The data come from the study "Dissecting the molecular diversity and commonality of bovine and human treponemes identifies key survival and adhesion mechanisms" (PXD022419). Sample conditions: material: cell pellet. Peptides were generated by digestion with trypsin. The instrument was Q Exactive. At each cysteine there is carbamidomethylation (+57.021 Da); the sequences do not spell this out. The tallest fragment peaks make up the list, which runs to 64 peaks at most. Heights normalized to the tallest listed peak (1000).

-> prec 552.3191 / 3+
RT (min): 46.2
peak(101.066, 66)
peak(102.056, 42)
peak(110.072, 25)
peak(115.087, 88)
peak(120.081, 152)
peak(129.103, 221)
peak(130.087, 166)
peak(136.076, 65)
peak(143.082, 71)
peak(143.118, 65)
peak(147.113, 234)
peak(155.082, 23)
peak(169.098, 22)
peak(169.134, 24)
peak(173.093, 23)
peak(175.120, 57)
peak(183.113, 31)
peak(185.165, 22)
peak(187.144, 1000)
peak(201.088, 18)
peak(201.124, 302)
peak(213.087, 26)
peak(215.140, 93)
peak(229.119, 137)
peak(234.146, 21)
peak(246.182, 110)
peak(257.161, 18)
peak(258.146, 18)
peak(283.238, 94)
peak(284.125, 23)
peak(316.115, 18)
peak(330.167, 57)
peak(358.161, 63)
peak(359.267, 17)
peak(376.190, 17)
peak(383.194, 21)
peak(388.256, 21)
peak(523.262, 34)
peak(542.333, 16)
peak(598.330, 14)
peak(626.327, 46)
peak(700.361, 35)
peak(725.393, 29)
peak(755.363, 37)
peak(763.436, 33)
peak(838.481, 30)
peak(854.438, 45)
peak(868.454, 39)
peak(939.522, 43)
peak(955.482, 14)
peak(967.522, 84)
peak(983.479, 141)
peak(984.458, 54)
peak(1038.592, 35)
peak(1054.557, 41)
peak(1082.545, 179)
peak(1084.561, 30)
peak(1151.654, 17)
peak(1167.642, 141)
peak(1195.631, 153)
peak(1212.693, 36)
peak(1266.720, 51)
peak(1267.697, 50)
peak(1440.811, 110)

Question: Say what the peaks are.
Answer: a2 187.144 | y1 147.113 | y1-H2O 129.103 | y1-NH3 130.087 | y13 1440.811 | y2 246.182 | b2 215.140 | DIE internal 358.161 | b3 330.167 | imm. E 102.056 | y11 1212.693 | PGE internal 284.125 | PGEV internal 383.194 | y3 359.267 | y10++ 542.333

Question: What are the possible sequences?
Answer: TIDIEVSRPGEVIVK
Probability correct: 99%

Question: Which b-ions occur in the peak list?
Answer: b2 and b3.

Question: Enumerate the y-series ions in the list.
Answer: y1, y2, y3, y10, y11 and y13.

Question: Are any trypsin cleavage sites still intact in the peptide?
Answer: None present.